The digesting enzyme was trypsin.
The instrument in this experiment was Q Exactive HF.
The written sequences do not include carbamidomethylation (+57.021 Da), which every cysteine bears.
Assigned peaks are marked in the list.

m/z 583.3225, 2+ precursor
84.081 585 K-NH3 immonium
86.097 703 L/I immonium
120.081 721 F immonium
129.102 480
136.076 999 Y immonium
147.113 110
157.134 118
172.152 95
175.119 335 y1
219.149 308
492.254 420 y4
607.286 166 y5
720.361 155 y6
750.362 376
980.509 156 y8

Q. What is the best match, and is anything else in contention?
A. KGFLLDGYPR (confident, 99%)

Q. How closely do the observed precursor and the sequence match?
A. Computed m/z 583.3218, giving +1.1 ppm error.

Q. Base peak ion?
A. m/z 136.076: Y immonium, the immonium ion of tyrosine.

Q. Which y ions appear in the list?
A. y1, y4, y5, y6 and y8.

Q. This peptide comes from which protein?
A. Adenylate kinase (adk, Q8DS33), residues 80 to 89.